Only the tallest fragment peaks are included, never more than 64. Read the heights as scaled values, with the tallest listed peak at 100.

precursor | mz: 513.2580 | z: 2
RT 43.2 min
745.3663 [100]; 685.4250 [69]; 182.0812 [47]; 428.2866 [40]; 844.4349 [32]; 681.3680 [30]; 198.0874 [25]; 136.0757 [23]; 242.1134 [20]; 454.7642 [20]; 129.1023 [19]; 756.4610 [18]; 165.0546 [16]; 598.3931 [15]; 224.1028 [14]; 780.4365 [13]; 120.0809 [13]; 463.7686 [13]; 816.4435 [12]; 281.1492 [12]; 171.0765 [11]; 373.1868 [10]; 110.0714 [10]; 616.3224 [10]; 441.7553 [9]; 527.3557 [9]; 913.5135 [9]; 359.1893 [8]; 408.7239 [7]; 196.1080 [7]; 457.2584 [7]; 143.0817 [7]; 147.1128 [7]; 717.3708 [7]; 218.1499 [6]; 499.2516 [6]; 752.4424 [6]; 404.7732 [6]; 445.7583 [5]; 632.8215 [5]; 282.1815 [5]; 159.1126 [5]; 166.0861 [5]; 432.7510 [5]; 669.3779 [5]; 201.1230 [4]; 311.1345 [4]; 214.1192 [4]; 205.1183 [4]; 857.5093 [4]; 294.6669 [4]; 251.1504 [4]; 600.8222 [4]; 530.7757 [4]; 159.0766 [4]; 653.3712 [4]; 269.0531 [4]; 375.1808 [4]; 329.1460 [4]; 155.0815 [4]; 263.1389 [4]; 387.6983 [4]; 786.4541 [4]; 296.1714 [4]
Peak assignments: 182.08 = y1 | 281.15 = y2 | 375.18 = b3 | 616.32 = b6 | 745.37 = b7 | 373.19 = b7(2+) | 844.43 = b8 | 263.14 = y2-18 | 155.08 = b2-64 | 681.37 = b7-64 | 780.44 = b8-64 | 717.37 = a7 | 816.44 = a8 | 136.08 = immonium Y
Rank 1: AM(+15.99)RIGAEVY (65%) / AM(+15.99)RLGAEVY (35%)
Precursor neutral mass: 1024.501 Da

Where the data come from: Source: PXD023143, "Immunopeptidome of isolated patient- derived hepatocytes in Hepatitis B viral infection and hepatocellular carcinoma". Species: Homo sapiens. Sample details: extract: HLA-I bound peptides (immunoprecipitation). These peptides were analyzed without prior protease digestion. MS2 spectra: HCD, acquired on Orbitrap Fusion Lumos.